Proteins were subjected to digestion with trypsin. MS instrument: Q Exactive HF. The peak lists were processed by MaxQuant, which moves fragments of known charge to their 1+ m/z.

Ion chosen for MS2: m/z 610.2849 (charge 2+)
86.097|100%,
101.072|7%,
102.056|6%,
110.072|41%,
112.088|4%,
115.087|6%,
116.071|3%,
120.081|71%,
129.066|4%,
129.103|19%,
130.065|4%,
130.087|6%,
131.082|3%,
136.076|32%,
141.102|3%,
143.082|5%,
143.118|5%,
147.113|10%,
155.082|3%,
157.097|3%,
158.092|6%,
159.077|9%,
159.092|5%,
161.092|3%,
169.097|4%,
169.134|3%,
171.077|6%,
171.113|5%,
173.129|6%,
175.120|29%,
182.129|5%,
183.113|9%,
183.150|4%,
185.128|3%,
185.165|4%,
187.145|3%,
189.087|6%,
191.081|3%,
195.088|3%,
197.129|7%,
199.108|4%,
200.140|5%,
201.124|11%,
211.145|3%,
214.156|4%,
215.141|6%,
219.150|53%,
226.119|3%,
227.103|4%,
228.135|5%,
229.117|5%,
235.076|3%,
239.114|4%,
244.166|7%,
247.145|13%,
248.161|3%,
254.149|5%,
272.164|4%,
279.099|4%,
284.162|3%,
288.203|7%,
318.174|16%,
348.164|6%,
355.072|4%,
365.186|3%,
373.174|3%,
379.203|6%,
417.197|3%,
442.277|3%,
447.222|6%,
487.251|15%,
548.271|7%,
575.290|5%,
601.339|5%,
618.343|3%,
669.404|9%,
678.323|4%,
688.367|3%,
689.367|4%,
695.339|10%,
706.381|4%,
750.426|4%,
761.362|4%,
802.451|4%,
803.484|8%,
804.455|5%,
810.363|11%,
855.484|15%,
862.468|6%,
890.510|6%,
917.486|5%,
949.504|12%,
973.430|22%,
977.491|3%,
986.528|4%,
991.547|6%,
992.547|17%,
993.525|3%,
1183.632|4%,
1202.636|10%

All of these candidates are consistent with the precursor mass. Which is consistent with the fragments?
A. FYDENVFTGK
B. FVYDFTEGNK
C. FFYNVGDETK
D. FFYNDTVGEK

(B)
Count of matched b and y ions: 1 for A, 8 for B, 2 for C and 1 for D.

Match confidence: almost certain, 99%
Fragment assignments:
147.113 y1
318.174 y3
447.222 y4
548.271 y5
695.339 y6
810.363 y7
973.430 y8
247.145 b2
129.103 y1-H2O
130.087 y1-NH3
219.150 a2
102.056 imm E
120.081 imm F
136.076 imm Y